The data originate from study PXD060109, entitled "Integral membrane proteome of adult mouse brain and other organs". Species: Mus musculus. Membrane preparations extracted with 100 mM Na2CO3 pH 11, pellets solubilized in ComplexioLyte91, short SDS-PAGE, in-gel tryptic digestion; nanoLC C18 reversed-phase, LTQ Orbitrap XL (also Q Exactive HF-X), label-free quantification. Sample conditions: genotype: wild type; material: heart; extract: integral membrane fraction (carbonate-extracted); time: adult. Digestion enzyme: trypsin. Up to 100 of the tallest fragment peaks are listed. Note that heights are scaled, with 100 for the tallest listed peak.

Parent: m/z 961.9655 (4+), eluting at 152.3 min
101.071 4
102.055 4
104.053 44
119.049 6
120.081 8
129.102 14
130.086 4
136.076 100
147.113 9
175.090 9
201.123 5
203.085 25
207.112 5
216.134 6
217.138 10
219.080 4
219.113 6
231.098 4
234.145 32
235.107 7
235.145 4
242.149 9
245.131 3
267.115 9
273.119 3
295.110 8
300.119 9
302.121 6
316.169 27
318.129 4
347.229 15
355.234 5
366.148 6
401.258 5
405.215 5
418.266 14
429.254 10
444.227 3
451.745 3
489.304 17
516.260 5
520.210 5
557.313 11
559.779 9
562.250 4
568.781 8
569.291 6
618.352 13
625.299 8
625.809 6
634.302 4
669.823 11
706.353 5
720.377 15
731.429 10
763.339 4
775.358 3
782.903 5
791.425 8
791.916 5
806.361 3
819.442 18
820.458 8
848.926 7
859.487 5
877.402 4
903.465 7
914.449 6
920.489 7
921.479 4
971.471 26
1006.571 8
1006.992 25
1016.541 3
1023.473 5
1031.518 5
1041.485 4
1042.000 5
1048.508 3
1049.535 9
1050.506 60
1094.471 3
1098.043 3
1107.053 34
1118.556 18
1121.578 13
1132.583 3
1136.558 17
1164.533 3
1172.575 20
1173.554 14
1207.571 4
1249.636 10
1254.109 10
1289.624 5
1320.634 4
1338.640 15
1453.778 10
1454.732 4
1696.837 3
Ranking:
1) MAILQYVTESMAYMLSANMDQGFKDFQIEAAISK - 99%
Modified residues: none
Formula: C170H266N40O53S4
Calculated monoisotopic mass: 3843.8232 Da
Mass error: +2.5 ppm
Bonds covered: 30 of 33
Source protein: Very long-chain specific acyl-CoA dehydrogenase, mitochondrial (Acadvl, P50544)
Protein's organism: Mus musculus
Measured neutral mass: 3843.833 Da
Peaks accounted for: imm. Q = 101.071 | imm. E = 102.055 | imm. M = 104.053 | imm. F = 120.081 | y1-H2O = 129.102 | y1-NH3 = 130.086 | imm. Y = 136.076 | y1 = 147.113 | a2 = 175.090 | y4-NH3^2 = 201.123 | b2 = 203.085 | internal-AY-CO = 207.112 | y2-H2O = 216.134 | internal-ML-CO = 217.138 | internal-SM = 219.080 | internal-TE = 231.098 | y2 = 234.145 | internal-AY = 235.107 | internal-LQ = 242.149 | internal-ML = 245.131 | internal-YM-CO = 267.115 | internal-SAN = 273.119 | internal-YM = 295.110 | internal-TES-H2O = 300.119 | b3 = 316.169 | internal-TES = 318.129 | y3 = 347.229 | internal-ILQ = 355.234 | internal-MAY = 366.148 | a4 = 401.258 | internal-LQY = 405.215 | y4 = 418.266 | b4 = 429.254 | y5 = 489.304 | b5 = 557.313 | y6 = 618.352 | b6 = 720.377 | y7 = 731.429 | y14-NH3^2 = 782.903 | y14^2 = 791.425 | b7 = 819.442 | y15^2 = 848.926 | y8 = 859.487 | b8-NH3 = 903.465 | y16^2 = 914.449 | b8 = 920.489 | y17^2 = 971.471 | y9 = 1006.571 | y18^2 = 1006.992 | b9-H2O = 1031.518 | y19-H2O^2 = 1041.485 | y19-NH3^2 = 1042.000 | b9 = 1049.535 | y19^2 = 1050.506 | y20-H2O^2 = 1098.043 | y20^2 = 1107.053 | b10-H2O = 1118.556 | y10 = 1121.578 | b10 = 1136.558 | y21^2 = 1172.575 | y22^2 = 1254.109 | y23^2 = 1289.624 | b12-H2O = 1320.634 | b12 = 1338.640 | y13 = 1453.778 | y15 = 1696.837